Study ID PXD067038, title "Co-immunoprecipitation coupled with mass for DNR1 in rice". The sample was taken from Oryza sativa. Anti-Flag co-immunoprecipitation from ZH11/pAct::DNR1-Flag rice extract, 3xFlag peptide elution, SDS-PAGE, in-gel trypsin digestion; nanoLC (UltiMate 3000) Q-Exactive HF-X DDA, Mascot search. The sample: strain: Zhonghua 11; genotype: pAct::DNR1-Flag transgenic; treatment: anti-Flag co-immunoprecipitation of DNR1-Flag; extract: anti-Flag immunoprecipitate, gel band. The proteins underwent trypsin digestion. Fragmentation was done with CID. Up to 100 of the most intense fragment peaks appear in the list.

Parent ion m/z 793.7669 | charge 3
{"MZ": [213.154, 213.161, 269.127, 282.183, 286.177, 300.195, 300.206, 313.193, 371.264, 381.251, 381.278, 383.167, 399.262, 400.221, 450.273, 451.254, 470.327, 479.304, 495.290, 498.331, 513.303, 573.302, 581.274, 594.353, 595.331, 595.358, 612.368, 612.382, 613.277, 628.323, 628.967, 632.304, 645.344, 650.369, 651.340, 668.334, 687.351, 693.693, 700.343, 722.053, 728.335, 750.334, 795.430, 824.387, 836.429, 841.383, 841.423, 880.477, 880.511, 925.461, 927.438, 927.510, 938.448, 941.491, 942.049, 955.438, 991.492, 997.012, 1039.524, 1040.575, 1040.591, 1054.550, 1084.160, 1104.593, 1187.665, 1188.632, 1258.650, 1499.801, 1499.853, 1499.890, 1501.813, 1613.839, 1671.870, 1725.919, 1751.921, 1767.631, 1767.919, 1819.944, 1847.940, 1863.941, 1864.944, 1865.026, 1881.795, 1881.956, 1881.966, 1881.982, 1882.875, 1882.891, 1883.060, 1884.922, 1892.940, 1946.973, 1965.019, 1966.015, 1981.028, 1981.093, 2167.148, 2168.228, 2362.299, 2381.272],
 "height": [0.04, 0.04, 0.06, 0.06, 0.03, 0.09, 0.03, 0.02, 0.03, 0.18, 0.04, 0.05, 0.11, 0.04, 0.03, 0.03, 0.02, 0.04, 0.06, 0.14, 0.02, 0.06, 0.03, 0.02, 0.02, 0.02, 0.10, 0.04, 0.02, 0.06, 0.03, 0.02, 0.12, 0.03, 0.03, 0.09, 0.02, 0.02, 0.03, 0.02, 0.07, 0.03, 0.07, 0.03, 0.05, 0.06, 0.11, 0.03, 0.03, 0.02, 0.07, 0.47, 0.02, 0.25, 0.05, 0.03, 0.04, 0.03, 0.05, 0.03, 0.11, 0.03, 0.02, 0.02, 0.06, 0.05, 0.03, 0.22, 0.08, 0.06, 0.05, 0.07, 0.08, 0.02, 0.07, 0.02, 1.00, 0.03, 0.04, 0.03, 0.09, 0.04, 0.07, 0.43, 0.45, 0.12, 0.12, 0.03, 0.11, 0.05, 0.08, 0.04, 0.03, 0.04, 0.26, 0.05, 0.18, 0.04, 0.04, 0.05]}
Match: LVSVVNPGNPSGAFIPK[+57.0215]PMLER
ID confidence: likely
Observed mass: 2378.279 Da
Labelled peaks: 1767.92 -> y16, 927.51 -> y7, 1881.97 -> y17, 1981.03 -> y18, 941.49 -> y17²⁺, 1499.80 -> y13, 2167.15 -> y20, 381.25 -> b4-H2O, 498.33 -> b5, 645.34 -> y5, 399.26 -> b4, 1040.59 -> y8, 612.37 -> b6, 300.20 -> b3, 1864.94 -> y17-NH3, 1613.84 -> y14, 282.18 -> b3-H2O, 573.30 -> internal PSGAFI, 269.13 -> internal NPG, 628.32 -> y5-NH3, 1187.67 -> y9, 383.17 -> internal NPGN, 213.16 -> b2, 400.22 -> y3-NH3, 286.18 -> internal VSV, 1863.94 -> y17-H2O, 371.26 -> a4, 1040.58 -> y19²⁺, 880.48 -> b9, 594.35 -> b6-H2O